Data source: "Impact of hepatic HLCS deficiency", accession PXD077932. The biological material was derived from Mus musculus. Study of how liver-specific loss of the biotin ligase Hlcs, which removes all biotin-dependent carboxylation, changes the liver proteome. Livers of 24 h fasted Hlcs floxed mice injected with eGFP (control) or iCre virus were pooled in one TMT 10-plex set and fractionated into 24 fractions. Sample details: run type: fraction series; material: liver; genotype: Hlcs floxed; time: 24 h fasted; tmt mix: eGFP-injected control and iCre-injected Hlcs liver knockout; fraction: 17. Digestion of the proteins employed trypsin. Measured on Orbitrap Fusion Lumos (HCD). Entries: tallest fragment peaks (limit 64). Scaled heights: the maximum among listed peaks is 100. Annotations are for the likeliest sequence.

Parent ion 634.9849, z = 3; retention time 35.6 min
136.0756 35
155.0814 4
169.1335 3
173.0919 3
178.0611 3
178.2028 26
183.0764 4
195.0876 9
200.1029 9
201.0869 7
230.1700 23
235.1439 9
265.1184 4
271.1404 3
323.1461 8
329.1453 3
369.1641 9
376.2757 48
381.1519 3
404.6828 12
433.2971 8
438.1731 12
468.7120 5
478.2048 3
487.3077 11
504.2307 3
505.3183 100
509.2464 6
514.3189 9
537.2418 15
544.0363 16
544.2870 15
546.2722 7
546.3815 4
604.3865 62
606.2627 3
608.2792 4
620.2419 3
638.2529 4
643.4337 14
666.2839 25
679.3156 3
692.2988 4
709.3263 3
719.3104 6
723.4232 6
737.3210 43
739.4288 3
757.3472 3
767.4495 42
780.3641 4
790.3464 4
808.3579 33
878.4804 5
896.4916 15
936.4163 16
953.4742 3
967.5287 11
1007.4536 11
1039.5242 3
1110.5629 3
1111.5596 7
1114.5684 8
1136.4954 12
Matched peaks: {"y1+ +K(tmt)": 376.28, "y2+ +E": 505.32, "y3+ +V": 604.39, "y4+ +Y": 767.45, "y5+ +E": 896.49, "y6+ +A": 967.53, "b2+ +GH": 195.09, "b3+ +Q": 323.15, "b4+ +D": 438.17, "b5+ +V": 537.24, "b6+ +E": 666.28, "b7+ +A": 737.32, "b7++": 369.16, "b8+ +A": 808.36, "b8++": 404.68, "b9+ +Q": 936.42, "b9++": 468.71, "b10+ +A": 1007.45, "b10++": 504.23, "b11+ +E": 1136.50, "y2-H2O+": 487.31, "y5-H2O+": 878.48, "b7-H2O+": 719.31, "b8-H2O+": 790.35, "a5+": 509.25, "a7+": 709.33, "a8+": 780.36, "EA-CO internal": 173.09, "EA-H2O internal": 183.08, "AQ internal": 200.10, "EA internal": 201.09, "AAQ internal": 271.14, "QAE internal": 329.15, "HQD internal": 381.15, "immonium Y": 136.08, "intact tag": 230.17}
Top candidate: GHQDVEAAQAEYVEK(tmt)
P(correct): 0.99
PTMs: a TMT 6/10/11-plex tag on K15
Theoretical neutral mass: 1901.9322 Da
Intensity explained: 77%
Bond coverage: 13 of 14
Neutral mass: 1901.933 Da